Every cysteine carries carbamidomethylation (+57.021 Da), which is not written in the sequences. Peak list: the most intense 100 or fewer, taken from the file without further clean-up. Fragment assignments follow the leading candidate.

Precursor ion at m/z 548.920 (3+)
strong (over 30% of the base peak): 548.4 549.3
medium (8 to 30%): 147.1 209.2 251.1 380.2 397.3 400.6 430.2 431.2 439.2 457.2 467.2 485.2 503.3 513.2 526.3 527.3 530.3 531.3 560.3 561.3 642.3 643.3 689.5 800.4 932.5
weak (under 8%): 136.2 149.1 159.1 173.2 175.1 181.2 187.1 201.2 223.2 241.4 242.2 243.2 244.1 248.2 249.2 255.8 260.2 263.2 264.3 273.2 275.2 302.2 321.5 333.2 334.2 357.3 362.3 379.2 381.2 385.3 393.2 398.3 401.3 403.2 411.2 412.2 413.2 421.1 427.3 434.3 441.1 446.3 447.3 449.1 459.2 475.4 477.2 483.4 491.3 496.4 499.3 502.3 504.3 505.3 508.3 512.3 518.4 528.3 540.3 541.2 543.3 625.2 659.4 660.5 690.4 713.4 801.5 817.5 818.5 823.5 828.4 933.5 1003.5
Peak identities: 136.2 [Imm-Y], 147.1 [y1], 181.2 [a2], 209.2 [b2], 248.2 [b3-H2O], 260.2 [y2], 357.3 [b7²⁺], 380.2 [b4], 381.2 [b4+i], 397.3 [y3], 467.2 [y7²⁺], 499.3 [a5], 502.3 [y8²⁺], 503.3 [y13³⁺], 508.3 [y4-H2O], 526.3 [y4], 527.3 [b5], 528.3 [b5+i], 642.3 [b6], 643.3 [b6+i], 689.5 [y5], 713.4 [b7], 817.5 [y6], 828.4 [b8], 932.5 [y7], 933.5 [y7+i], 1003.5 [y8]
Assignment: HAGNFDADQYEHLK
ID confidence: very high, 99%
Modifications: none
Elemental formula: C72H101N21O24
Share of listed intensity explained: 30%
Cleavages seen: 12 of 13
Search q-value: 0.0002
Protein: AMP-dependent synthetase/ligase domain-containing protein (Tb06.4M18.120, Q584V5)
Taxon: Trypanosoma brucei
Neutral mass: 1643.738 Da

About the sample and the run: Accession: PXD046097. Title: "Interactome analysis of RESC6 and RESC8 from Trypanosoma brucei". Biological source: Trypanosoma brucei. Sample conditions: strain: procyclic form 29-13; material: mitochondrial extract; extract: streptavidin pulldown of biotinylated proteins; genotype: RESC6-TurboID, RESC14 RNAi. Protein digestion was performed with trypsin. Instrument: Orbitrap Fusion Lumos; fragmentation: HCD. Fragment m/z values are accurate only to about 0.5.